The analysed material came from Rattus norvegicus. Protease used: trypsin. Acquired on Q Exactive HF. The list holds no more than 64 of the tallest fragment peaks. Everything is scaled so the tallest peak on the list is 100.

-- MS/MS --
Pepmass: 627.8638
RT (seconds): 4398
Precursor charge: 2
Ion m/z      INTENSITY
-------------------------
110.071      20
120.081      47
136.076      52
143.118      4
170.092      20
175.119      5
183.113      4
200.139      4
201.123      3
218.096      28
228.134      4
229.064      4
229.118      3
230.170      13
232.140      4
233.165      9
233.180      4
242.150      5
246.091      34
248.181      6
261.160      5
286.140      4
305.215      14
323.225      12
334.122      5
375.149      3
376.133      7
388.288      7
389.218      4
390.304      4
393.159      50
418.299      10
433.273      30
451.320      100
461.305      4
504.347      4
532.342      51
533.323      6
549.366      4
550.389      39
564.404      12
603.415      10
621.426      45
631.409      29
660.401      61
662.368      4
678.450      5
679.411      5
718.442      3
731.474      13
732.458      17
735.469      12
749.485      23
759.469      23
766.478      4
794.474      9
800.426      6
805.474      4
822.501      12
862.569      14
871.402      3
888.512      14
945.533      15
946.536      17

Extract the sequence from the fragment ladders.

For precursor m/z 627.8638 and charge 2+: neutral mass 1253.713 Da.

y fragments, read from the C-terminus, starting with one water and one proton (19.018):
y1 451.320: +432.302 = K(+304.21)
y2 550.389: +99.069 = V
y3 621.426: +71.037 = A
y4 749.485: +128.059 = Q
y5 862.569: +113.084 = L/I
Taking the last y ion from MH+ leaves 392.15 = a gap of unknown composition

b-ion ladder, read starting at the N-terminus, from a single proton (1.007):
b2 246.091: +245.084 = perhaps M + N (order unknown)
b3 393.159: +147.068 = F

The steps fix {245.084}FLQAVK[TMTpro], where a mass stands for residues that they leave open. Read L as L or I.

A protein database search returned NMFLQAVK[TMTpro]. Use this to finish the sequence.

- NM: calculated 245.083, observed 245.084
The whole peptide comes to 1253.713 Da, against 1253.713 measured.

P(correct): 0.99
Peak annotations: 120.081 -> imm F, 218.096 -> a2+, 229.064 -> b2-NH3+, 233.165 -> internal-FL-CO, 242.150 -> internal-LQ, 246.091 -> b2+, 261.160 -> internal-FL, 305.215 -> intact tag, 375.149 -> b3-H2O+, 376.133 -> b3-NH3+, 389.218 -> internal-FLQ, 393.159 -> b3+, 451.320 -> y1+, 550.389 -> y2+, 603.415 -> y3-H2O+, 621.426 -> y3+, 731.474 -> y4-H2O+, 732.458 -> y4-NH3+, 749.485 -> y4+, 862.569 -> y5+